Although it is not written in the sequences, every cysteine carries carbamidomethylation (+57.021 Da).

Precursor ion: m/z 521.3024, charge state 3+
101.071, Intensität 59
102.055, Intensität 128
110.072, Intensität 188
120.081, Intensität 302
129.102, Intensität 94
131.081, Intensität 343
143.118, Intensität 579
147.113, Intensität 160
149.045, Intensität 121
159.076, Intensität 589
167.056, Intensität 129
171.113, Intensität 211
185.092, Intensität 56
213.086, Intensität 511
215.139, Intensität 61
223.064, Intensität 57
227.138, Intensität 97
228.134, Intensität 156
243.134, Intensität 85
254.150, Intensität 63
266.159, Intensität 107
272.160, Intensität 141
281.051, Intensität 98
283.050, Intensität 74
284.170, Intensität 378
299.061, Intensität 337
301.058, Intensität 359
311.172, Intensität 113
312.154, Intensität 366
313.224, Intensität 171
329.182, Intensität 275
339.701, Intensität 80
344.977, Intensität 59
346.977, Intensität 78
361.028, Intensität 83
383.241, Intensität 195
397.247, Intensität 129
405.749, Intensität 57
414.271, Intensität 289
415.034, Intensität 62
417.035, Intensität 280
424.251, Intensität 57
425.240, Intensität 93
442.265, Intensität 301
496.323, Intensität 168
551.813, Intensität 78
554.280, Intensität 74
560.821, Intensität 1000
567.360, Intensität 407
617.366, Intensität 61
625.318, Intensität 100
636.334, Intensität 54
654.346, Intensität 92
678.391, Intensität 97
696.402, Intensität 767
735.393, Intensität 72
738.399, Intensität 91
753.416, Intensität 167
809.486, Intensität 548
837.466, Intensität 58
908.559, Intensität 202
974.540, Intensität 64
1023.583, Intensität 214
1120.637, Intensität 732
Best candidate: TGLGIPDVLEAIVHK
Conf.: 99%
Modifications: none
Monoisotopic mass: 1560.8875 Da
Error: -1.4 ppm
Share of listed intensity explained: 79%
Bond coverage: 13 of 14
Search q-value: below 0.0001
Observed mass: 1560.885 Da
Residues the ladder does not order: T1-G2
Ion assignments:
147.113,y1 +K
284.170,y2 +H
383.241,y3 +V
496.323,y4 +I
567.360,y5 +A
696.402,y6 +E
809.486,y7 +L
908.559,y8 +V
1023.583,y9 +D
1120.637,y10 +P
560.821,y10(2+)
617.366,y11(2+) +I
159.076,b2 +TG
272.160,b3 +L
329.182,b4 +G
442.265,b5 +I
654.346,b7 +PD
753.416,b8 +V
129.102,y1-H2O
266.159,y2-H2O
678.391,y6-H2O
339.701,y6-H2O(2+)
551.813,y10-H2O(2+)
254.150,b3-H2O
311.172,b4-H2O
424.251,b5-H2O
636.334,b7-H2O
131.081,a2
414.271,a5
143.118,internal GL-CO
171.113,internal GL
185.092,internal PD-CO
213.086,internal PD
215.139,internal LE-CO
228.134,internal GLG
243.134,internal LE
312.154,internal PDV
425.240,internal IPDV
554.280,internal PDVLE
625.318,internal PDVLEA
102.055,immonium E
110.072,immonium H

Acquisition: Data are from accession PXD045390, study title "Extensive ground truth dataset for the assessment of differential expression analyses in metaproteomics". Proteolytic enzyme: trypsin. The fragmentation method was HCD, and the measurements were made on Orbitrap Exploris 480.